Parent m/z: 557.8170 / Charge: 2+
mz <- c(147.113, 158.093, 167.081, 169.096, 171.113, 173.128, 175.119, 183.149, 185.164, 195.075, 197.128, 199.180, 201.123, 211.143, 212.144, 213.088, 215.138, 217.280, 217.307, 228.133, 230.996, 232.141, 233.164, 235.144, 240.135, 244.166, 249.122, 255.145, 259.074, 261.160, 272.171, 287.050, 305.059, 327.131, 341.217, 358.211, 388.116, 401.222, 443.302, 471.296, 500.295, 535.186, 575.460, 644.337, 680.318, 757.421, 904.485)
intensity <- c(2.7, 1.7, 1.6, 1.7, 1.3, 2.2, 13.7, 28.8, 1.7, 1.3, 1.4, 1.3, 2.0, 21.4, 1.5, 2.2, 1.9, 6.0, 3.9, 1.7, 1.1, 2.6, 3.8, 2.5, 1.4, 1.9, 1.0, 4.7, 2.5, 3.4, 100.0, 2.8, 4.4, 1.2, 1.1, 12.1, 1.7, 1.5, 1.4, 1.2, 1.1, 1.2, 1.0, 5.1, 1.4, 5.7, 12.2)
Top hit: PIFLGTVDPR
ID confidence: 99%
Modifications: none | Molecular formula: C52H83N13O14 | Calculated mass: 1113.6182 Da | Organism: Homo sapiens | Measured neutral mass: 1113.619 Da
Annotated peaks: y1-NH3 = 158.093, int(LG) = 171.113, int(TV-CO) = 173.128, y1 = 175.119, a2 = 183.149, int(TV) = 201.123, b2 = 211.143, int(DP) = 213.088, int(IF-CO) = 233.164, y2-NH3 = 255.145, int(IF) = 261.160, y2 = 272.171, b3 = 358.211, a4 = 443.302, b4 = 471.296, y6 = 644.337, y7 = 757.421, y8 = 904.485

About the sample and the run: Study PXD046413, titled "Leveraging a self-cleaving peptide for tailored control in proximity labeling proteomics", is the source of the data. Taxonomy: Homo sapiens. The sample: material: cells; extract: streptavidin pull-down of biotinylated proteins. The protease used was trypsin. Recorded on Q Exactive HF. The software merged each recognised isotope cluster into one peak at charge 1.